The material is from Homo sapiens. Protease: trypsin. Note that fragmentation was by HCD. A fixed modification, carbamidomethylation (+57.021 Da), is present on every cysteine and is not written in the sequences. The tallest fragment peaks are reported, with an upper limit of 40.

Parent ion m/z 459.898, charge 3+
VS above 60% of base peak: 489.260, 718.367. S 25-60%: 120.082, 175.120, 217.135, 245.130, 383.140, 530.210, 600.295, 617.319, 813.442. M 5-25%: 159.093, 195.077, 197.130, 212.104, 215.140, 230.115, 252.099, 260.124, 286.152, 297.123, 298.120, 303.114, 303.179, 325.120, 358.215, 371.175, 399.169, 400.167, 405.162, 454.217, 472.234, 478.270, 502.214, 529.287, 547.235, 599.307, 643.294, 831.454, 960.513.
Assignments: y3+ = 489.260, y5+ = 718.367, imm(F) = 120.082, b5-NH3+ = 530.210, y4+ = 617.319, y1+ = 175.120, y3++ = 245.130, y6-H2O+ = 813.442, y4-NH3+ = 600.295, b4-NH3+ = 383.140, b3+ = 303.114, y2+ = 303.179, y2-NH3+ = 286.152, b4+ = 400.167, imm(W) = 159.093, b5+ = 547.235, y6+ = 831.454, int(TQ) = 230.115, y7-H2O+ = 960.513, b6-NH3+ = 643.294, int(LT-H2O) = 197.130, y3-NH3+ = 472.234, y4-H2O+ = 599.307, int(PFL) = 358.215, int(NP) = 212.104, y8-H2O++ = 529.287, int(LT) = 215.140
Rank 1: MGNPFLTQWQR
Posterior probability: 99%
Other possibilities: n/a
Modified residues: none
Calculated monoisotopic mass: 1376.6659 Da
Share of listed intensity explained: 78%
Cleavages seen: 8 of 10